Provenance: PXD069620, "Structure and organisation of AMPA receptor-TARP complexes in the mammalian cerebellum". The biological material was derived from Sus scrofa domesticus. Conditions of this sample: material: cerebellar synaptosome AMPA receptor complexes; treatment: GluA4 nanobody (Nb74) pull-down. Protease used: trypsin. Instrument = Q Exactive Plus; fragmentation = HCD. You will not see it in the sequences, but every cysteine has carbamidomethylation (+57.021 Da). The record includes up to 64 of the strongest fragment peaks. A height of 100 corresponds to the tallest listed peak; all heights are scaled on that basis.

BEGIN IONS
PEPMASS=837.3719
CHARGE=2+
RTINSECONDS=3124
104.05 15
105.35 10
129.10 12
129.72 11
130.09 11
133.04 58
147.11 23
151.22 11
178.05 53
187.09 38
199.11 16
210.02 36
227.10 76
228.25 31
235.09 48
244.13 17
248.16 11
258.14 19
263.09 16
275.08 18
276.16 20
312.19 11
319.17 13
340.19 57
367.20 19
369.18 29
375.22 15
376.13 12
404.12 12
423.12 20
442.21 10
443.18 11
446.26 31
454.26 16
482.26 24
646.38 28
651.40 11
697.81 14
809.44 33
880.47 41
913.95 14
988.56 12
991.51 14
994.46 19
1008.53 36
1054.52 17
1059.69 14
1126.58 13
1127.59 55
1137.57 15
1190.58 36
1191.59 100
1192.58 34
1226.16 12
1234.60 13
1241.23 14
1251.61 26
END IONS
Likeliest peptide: MMCNEQAYSLAVEK
Probability correct: 99%
Mods: only the fixed ones
Chemical formula: C69H112N18O24S3
Precursor mass error: +2.0 ppm
Share of listed intensity explained: 38%
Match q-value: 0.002
Precursor neutral mass: 1672.729 Da
Specificity: one end was not made by the enzyme
Stretches of unproven order: S9-L10
Fragment matches:
104.05  imm M
129.10  y1-H2O
130.09  y1-NH3
133.04  imm C(cam)
147.11  y1
235.09  a2
258.14  y2-H2O
263.09  b2
276.16  y2
375.22  y3
404.12  internal CNE
423.12  b3
443.18  internal NEQA
446.26  y4
646.38  y6
697.81  y12-NH3^2
809.44  y7
880.47  y8
991.51  y9-NH3
1008.53  y9
1137.57  y10
1234.60  y11-NH3
1251.61  y11